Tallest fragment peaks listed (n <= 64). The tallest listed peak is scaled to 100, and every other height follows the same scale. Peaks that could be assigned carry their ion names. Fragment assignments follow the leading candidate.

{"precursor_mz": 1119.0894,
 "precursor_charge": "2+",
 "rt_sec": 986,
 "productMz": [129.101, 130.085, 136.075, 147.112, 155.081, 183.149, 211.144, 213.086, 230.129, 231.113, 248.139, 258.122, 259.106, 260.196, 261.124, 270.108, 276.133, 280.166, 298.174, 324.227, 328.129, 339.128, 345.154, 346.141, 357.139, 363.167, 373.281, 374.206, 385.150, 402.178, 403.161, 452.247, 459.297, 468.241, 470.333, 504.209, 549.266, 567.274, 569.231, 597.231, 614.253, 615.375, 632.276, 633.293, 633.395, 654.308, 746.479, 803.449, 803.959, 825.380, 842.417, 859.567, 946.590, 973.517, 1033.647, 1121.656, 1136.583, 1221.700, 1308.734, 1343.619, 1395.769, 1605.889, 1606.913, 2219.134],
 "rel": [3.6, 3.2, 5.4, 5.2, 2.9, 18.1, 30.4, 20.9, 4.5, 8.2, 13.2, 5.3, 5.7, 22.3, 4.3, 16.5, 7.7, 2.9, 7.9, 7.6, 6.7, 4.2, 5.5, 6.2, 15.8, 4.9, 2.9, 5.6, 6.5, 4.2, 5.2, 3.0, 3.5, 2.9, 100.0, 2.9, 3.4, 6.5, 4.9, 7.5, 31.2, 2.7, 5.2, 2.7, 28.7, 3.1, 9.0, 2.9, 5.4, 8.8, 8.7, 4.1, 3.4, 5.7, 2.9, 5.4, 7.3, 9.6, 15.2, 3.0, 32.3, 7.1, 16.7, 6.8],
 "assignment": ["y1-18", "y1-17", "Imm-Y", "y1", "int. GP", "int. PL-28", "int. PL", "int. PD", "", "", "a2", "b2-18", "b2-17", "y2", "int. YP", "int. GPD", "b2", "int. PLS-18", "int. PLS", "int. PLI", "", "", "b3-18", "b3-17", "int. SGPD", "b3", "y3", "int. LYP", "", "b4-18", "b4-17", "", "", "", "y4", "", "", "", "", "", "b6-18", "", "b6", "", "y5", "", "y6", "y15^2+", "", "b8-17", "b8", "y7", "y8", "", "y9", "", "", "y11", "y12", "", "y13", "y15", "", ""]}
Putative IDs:
1) QFSGPDPLSSTSSSLLYPLIK (prob. 99%)
Elemental formula: C102H161N23O33
Calculated monoisotopic mass: 2236.1627 Da
Mass error: +0.7 ppm
Intensity explained: 80%
Neutral mass: 2236.164 Da
Order not fixed by the main ion series: Q1-F2, G4-D6, P7-L8, T11-S12

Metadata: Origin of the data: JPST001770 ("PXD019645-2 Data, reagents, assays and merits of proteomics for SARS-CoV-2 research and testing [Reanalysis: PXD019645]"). Proteolysis was carried out with trypsin. The spectra were recorded on Orbitrap Fusion Lumos.